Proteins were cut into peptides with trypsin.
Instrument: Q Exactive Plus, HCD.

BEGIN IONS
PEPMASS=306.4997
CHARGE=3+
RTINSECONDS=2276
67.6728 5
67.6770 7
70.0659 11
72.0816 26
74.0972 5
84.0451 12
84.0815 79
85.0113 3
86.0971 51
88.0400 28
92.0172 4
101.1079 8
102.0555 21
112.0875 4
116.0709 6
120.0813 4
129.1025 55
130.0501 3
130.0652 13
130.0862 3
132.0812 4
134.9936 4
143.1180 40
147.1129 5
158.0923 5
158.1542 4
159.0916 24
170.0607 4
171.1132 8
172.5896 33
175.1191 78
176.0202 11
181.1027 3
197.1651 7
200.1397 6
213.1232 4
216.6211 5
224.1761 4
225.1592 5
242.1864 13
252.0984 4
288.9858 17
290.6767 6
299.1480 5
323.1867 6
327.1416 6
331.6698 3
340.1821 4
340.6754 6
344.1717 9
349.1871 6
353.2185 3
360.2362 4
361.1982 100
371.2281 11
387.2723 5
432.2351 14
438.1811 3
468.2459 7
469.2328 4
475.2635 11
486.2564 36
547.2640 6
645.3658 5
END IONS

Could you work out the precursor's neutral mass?
Mass (neutral) 916.477 Da, computed as (m/z − 1.00728) × 3.

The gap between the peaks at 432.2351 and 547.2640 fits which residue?
The distance between the peaks is 115.0289, which fits the residue mass of aspartate (D), 115.0269.

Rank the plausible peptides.
KLEDAWR (confidence 99%)

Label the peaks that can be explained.
361.1982: y2; 84.0815: imm. K-NH3; 175.1191: y1; 86.0971: imm. L/I; 486.2564: b4; 172.5896: y2-NH3^2; 88.0400: imm. D; 159.0916: imm. W; 102.0555: imm. E; 432.2351: y3; 242.1864: b2; 84.0451: imm. E-H2O; 371.2281: b3; 344.1717: y2-NH3; 101.1079: a1; 468.2459: b4-H2O; 547.2640: y4; 158.0923: y1-NH3; 216.6211: y3^2; 225.1592: b2-NH3; 112.0875: imm. R-NH3; 469.2328: b4-NH3; 224.1761: b2-H2O; 181.1027: y2^2; 353.2185: b3-H2O

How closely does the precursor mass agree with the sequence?
Taking 306.4995 as the calculated m/z, the error equals +0.7 ppm.

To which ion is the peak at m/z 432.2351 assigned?
The ion y3 accounts for m/z 432.2351: the last 3 residues (AWR), charge 1+.